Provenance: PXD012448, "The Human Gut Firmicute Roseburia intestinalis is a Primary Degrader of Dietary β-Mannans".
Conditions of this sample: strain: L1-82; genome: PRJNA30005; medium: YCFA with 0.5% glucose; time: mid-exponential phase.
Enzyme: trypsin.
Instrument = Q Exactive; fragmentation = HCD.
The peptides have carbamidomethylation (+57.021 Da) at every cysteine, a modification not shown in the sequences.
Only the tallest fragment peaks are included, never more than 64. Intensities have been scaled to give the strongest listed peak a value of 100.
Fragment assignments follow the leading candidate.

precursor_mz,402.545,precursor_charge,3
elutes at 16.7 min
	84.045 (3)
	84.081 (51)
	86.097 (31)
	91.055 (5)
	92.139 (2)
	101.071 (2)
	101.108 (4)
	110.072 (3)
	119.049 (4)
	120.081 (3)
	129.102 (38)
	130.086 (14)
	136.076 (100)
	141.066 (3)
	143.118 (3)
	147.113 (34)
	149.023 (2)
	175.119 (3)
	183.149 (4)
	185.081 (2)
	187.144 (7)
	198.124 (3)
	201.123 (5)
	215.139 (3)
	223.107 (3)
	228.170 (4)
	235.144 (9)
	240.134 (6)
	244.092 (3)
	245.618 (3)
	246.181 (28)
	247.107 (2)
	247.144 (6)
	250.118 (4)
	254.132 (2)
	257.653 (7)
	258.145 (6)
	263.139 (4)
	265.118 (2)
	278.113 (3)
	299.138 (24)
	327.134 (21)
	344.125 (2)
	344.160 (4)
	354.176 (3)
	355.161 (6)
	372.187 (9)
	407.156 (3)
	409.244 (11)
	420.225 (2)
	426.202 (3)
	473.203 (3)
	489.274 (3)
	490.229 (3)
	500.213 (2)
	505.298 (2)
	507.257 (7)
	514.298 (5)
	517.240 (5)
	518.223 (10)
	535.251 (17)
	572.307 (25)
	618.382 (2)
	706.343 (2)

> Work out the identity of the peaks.
147.113 (y1), 246.181 (y2), 409.244 (y3), 572.307 (y4), 258.145 (b2), 372.187 (b3), 535.251 (b4), 129.102 (y1-H2O), 130.086 (y1-NH3), 228.170 (y2-H2O), 240.134 (b2-H2O), 354.176 (b3-H2O), 355.161 (b3-NH3), 517.240 (b4-H2O), 518.223 (b4-NH3), 101.108 (a1), 507.257 (a4), 235.144 (internal YV-CO), 244.092 (internal EN), 250.118 (internal NY-CO), 263.139 (internal YV), 278.113 (internal NY), 299.138 (internal YY-CO), 327.134 (internal YY), 407.156 (internal ENY), 426.202 (internal YVY), 84.045 (E-H2O immonium), 84.081 (K-NH3 immonium), 136.076 (Y immonium)

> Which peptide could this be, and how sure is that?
{"KENYVYYVK": 0.99}

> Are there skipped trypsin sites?
Total missed: 1 (after K1).